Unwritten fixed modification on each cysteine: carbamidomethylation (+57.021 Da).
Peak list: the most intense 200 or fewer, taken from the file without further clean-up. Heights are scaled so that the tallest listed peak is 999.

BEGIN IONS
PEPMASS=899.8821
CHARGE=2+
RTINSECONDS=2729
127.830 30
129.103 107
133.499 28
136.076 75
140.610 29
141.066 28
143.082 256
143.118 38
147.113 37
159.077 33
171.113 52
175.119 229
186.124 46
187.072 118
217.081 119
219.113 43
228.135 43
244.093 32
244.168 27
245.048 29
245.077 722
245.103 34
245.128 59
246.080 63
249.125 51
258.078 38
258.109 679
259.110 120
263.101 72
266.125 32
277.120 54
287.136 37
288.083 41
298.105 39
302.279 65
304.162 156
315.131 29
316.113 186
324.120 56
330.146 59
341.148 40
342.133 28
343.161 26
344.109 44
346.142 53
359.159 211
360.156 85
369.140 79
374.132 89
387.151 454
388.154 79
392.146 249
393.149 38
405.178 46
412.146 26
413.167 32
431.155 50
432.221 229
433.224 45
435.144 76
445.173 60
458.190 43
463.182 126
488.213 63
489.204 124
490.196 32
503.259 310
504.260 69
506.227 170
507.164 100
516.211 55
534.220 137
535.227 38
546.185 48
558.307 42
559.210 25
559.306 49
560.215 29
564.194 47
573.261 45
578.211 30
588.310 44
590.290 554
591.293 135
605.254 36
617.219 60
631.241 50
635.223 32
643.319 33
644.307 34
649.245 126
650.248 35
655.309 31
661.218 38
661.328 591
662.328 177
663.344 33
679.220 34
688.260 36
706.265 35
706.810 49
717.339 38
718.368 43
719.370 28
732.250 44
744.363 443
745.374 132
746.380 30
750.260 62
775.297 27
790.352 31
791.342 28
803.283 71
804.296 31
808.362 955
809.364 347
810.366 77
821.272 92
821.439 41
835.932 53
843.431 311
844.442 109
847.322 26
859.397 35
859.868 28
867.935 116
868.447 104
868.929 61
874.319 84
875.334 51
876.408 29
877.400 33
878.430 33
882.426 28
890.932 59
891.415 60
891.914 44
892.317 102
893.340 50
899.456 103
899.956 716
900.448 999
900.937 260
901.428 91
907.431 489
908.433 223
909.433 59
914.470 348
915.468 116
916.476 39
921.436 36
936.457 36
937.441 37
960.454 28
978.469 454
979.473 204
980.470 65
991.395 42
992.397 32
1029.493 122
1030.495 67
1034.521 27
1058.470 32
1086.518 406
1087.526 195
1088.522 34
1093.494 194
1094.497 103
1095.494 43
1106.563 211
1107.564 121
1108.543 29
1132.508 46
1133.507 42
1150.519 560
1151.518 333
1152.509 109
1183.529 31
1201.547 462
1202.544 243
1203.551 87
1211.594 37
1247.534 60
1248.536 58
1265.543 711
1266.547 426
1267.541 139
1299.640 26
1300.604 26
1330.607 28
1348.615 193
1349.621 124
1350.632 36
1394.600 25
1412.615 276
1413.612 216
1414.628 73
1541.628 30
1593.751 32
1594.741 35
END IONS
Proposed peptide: AADEFDGDAVM[Oxidation]ASAQER
Confidence: 99%
Modifications: oxidation on M11 | Monoisotopic mass: 1797.7476 Da | Intensity explained: 71% | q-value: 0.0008 | Source protein: Ribosome recycling factor (Esi_0471_0003, D7G2D8) | Residues: 62-78 | Neutral mass: 1797.750 Da | Peptide ends: one end was not made by the enzyme | Residues whose order the peaks leave open: none
What each peak is: y7 at 808.362, internal DE at 245.077, y12 at 1265.543, b3 at 258.109, y6 at 661.328, y11 at 1150.519, y5 at 590.290, y8 at 907.431, y12-CH4SO at 1201.547, b4 at 387.151, y9 at 978.469, y7-CH4SO at 744.363, y12 M+1 at 1266.547, y11-CH4SO at 1086.518, y9-CH4SO at 914.470, y7 M+1 at 809.364, y11 M+1 at 1151.518, y8-CH4SO at 843.431, y4 at 503.259, y13 at 1412.615, b2 at 143.082, internal DEF at 392.146, y12-CH4SO M+1 at 1202.544, y3 at 432.221, y1 at 175.119, y8 M+1 at 908.433, y13 M+1 at 1413.612, a4 at 359.159, y9 M+1 at 979.473, y11-CH4SO M+1 at 1087.526, y10 at 1093.494, y13-CH4SO at 1348.615, internal ADE at 316.113, y6 M+1 at 662.328, a5 at 506.227, y2 at 304.162, y12 M+2 at 1267.541, b5 at 534.220, y5 M+1 at 591.293, b6 at 649.245, internal ADEF at 463.182, y13-CH4SO M+1 at 1349.621, y10-CH4SO at 1029.493, internal EF-H2O at 259.110, internal DE-CO at 217.081, internal AD at 187.072, y9-CH4SO M+1 at 915.468, y10 M+1 at 1094.497, internal DEF-H2O at 374.132, y12-CH4SO M+2 at 1203.551, b9-H2O at 874.319, b4 M+1 at 388.154, b4-H2O at 369.140, y7 M+2 at 810.366, internal FD at 263.101, b8-H2O at 803.283, y4 M+1 at 504.260, y10-CH4SO M+1 at 1030.495, y9 M+2 at 980.470, internal DE M+1 at 246.080, y12-H2O at 1247.534, y8 M+2 at 909.433, y12-H2O M+1 at 1248.536, b5-H2O at 516.211, internal EF at 277.120, internal AV at 171.113, internal EF-CO at 249.125, b6-H2O at 631.241, y13++ at 706.810, y11-H2O at 1132.508, internal VM[Oxidation]AS at 405.178, y5-NH3 at 573.261, y3 M+1 at 433.224, y10 M+2 at 1095.494, b10 at 991.395, y11-H2O M+1 at 1133.507, internal DGD at 288.083, internal ADE-H2O at 298.105, y9-CH4SO M+2 at 916.476, b5 M+1 at 535.227, internal DEF M+1 at 393.149, internal AV-CO at 143.118, y2-NH3 at 287.136, y13-CH4SO M+2 at 1350.632, b7-H2O at 688.260, b7 at 706.265, b6 M+1 at 650.248, y11-CH4SO M+2 at 1088.522, y6-NH3 at 644.307, y6-H2O at 643.319, internal AS at 159.077, b10 M+1 at 992.397, internal GDA at 244.093, y7-H2O at 790.352, y9-H2O at 960.454, y7-NH3 at 791.342, internal AS-H2O at 141.066, internal GDAV at 343.161, y13-H2O at 1394.600

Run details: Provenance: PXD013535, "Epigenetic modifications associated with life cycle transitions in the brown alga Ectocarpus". The analysed material came from Ectocarpus siliculosus. The digestion used trypsin. The mass spectrometer used was Q Exactive HF-X, with HCD as the fragmentation method.